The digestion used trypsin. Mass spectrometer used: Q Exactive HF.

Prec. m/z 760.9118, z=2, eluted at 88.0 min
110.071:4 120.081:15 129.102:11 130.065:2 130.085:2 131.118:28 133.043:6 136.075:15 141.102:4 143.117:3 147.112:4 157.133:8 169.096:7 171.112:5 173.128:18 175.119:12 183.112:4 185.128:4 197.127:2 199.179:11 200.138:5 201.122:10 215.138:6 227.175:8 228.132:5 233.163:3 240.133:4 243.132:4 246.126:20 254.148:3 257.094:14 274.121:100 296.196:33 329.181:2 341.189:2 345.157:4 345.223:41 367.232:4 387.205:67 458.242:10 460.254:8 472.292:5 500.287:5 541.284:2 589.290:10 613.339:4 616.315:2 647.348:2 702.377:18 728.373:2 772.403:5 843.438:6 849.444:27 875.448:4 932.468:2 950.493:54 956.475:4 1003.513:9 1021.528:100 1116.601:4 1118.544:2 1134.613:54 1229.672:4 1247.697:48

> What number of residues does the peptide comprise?
13 residues in total.

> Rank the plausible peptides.
LC[Carbamidomethyl]LIATFLEDGLR, probability 99%

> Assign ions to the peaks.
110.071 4 ?
120.081 15 imm. F
129.102 11 ?
130.065 2 ?
130.085 2 ?
131.118 28 ?
133.043 6 imm. C(cam)
136.075 15 ?
141.102 4 ?
143.117 3 int(GL-CO)
147.112 4 ?
157.133 8 int(IA-CO)
169.096 7 ?
171.112 5 int(GL)
173.128 18 ?
175.119 12 y1
183.112 4 ?
185.128 4 int(IA)
197.127 2 ?
199.179 11 int(LI-CO)
200.138 5 ?
201.122 10 ?
215.138 6 int(LE-CO)
227.175 8 int(LI)
228.132 5 ?
233.163 3 ?
240.133 4 ?
243.132 4 int(LE)
246.126 20 a2
254.148 3 ?
257.094 14 ?
274.121 100 b2
296.196 33 ?
329.181 2 ?
341.189 2 ?
345.157 4 ?
345.223 41 y3
367.232 4 ?
387.205 67 b3
458.242 10 int(C[Carbamidomethyl]LIA)
460.254 8 y4
472.292 5 a4
500.287 5 b4
541.284 2 ?
589.290 10 y5
613.339 4 ?
616.315 2 ?
647.348 2 ?
702.377 18 y6
728.373 2 ?
772.403 5 ?
843.438 6 ?
849.444 27 y7
875.448 4 ?
932.468 2 ?
950.493 54 y8
956.475 4 ?
1003.513 9 y9-H2O
1021.528 100 y9
1116.601 4 y10-H2O
1118.544 2 ?
1134.613 54 y10
1229.672 4 ?
1247.697 48 y11
Probably co-isolated: APAVGIDLGTTYSC[Carbamidomethyl]VGVFQHGK [z=3] - y1 147.112, b2 169.096, b3 240.133, y5 616.315, y7 772.403, y10 1118.544